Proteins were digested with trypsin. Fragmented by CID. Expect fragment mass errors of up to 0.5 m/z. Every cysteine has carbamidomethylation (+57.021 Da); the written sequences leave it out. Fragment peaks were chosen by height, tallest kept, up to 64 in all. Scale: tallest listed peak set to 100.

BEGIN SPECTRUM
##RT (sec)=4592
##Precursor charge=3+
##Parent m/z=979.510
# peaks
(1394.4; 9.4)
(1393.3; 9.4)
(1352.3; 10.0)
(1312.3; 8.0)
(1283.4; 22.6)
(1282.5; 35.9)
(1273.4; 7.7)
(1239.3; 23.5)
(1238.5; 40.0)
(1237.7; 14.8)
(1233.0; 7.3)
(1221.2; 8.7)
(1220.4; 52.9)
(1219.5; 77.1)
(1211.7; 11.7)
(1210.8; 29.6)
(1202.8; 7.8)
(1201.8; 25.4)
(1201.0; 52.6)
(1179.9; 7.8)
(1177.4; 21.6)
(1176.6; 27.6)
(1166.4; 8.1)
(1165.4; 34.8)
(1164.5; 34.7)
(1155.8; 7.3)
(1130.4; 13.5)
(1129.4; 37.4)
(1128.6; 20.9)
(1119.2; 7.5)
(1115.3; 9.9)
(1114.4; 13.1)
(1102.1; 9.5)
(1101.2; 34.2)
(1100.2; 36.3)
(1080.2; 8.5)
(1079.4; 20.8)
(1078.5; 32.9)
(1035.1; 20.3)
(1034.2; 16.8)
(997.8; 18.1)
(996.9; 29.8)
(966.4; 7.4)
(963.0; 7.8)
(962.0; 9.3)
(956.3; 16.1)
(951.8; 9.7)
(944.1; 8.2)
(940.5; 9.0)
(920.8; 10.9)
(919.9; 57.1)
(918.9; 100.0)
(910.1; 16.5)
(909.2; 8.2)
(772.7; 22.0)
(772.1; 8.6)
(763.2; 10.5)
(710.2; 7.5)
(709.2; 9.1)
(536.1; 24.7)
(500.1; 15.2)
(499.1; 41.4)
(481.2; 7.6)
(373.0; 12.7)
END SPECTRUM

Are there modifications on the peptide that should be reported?
No, none.

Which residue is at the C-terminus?
It is lysine (K).

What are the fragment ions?
481.2: y5-H2O
499.1: y5
500.1: y5+i
709.2: y7
772.7: y14^2
918.9: y17^2
956.3: y9
996.9: y18^2
1078.5: y19^2
1114.4: b20^2
1129.4: y20^2
1155.8: y21-H2O^2
1164.5: y21^2
1210.8: b22-H2O^2
1219.5: b22^2
1238.5: y22^2
1352.3: b25^2

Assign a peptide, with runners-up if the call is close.
GSIGFFATYRPPVPLDVYSCPIPPASK (99%)

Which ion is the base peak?
The signal at m/z 918.9 is annotated y17^2: the last 17 residues (PPVPLDVYSCPIPPASK), charge 2+.

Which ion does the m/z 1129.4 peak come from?
The identity of the m/z 1129.4 peak is y20^2: the last 20 residues (TYRPPVPLDVYSCPIPPASK), charge 2+.

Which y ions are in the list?
y5, y7, y9, y14, y17, y18, y19, y20, y21 and y22.

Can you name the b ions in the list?
b20, b22 and b25.